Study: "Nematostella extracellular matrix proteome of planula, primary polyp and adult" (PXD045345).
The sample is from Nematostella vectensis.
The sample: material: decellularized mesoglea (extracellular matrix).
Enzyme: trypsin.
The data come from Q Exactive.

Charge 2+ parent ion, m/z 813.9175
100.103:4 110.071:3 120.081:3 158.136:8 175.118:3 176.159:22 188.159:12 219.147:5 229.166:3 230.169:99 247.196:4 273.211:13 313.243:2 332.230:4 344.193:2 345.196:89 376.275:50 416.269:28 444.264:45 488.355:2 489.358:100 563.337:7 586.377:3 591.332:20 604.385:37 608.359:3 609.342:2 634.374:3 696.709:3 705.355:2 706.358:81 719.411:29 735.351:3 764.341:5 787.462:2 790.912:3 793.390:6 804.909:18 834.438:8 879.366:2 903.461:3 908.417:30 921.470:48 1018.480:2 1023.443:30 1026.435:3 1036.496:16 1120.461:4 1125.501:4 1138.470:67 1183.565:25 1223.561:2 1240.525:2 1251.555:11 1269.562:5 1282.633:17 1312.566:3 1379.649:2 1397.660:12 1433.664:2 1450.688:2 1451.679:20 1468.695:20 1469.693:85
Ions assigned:
376.28 → y1
489.36 → y2
604.39 → y3
719.41 → y4
834.44 → y5
921.47 → y6
1036.50 → y7
1183.57 → y8
1282.63 → y9
345.20 → b1
444.26 → b2
591.33 → b3
706.36 → b4
793.39 → b5
908.42 → b6
1023.44 → b7
1138.47 → b8
1251.56 → b9
586.38 → y3-18
903.46 → y6-18
1018.48 → y7-18
1120.46 → b8-18
416.27 → a2
563.34 → a3
1223.56 → a9
804.91 → parent-18^2+
120.08 → immonium F
230.17 → whole tag
Candidates:
- (+229.16)-DVFDSDDDLK(+229.16) (prob. 99%)
Modifications: a TMT 6/10/11-plex tag on the N-terminus and a TMT 6/10/11-plex tag on K10 | Error: +0.9 ppm | Share of listed intensity explained: 76% | Backbone bonds with an ion: 9 of 9 | Protein match: VWFA domain-containing protein (NEMVEDRAFT_v1g207953, A7S7E3) | Protein's organism: Nematostella vectensis | Order taken from the database: none